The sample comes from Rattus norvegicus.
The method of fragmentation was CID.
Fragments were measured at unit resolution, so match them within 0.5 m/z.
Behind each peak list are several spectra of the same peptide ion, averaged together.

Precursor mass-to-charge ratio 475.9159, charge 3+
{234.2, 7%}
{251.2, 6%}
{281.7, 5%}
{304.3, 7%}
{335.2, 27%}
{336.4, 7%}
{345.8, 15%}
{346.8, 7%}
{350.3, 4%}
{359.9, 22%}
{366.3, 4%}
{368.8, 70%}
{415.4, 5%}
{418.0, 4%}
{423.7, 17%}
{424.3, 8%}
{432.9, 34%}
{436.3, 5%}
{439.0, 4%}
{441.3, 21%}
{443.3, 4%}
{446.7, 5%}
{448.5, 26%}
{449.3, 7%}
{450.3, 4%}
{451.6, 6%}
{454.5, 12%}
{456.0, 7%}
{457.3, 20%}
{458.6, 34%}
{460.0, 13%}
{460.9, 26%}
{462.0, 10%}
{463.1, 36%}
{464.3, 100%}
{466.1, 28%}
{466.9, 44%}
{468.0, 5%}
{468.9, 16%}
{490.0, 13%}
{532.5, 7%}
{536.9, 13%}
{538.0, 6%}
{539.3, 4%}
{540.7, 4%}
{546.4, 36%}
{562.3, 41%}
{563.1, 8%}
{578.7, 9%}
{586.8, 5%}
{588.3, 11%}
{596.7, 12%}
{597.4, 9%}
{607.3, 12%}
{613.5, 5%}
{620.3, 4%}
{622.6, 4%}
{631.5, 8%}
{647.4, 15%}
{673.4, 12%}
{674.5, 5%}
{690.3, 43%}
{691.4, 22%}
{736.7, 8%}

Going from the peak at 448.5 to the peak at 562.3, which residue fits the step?
Difference 113.8, in line with asparagine (N) (residue mass 114.0).

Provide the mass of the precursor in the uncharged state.
Subtract 1.00728 from the m/z and multiply the result by 3: 1424.726 Da.

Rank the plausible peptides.
LHVQEEQNLTSK, 99%

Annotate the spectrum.
234.2 [y2]; 335.2 [y3]; 448.5 [y4]; 562.3 [y5]; 690.3 [y6]; 345.8 [y6(2+)]; 251.2 [b2]; 350.3 [b3]; 607.3 [b5]; 368.8 [b6(2+)]; 432.9 [b7(2+)]; 490.0 [b8(2+)]; 546.4 [b9(2+)]; 596.7 [b10(2+)]; 359.9 [b6-H2O(2+)]; 423.7 [b7-H2O(2+)]; 691.4 [y6 iso1]

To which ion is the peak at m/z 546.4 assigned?
The identity of the m/z 546.4 peak is b9(2+): the first 9 residues (LHVQEEQNL), charge 2+.

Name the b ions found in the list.
b2, b3, b5, b6, b7, b8, b9 and b10.

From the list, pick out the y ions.
y2, y3, y4, y5 and y6.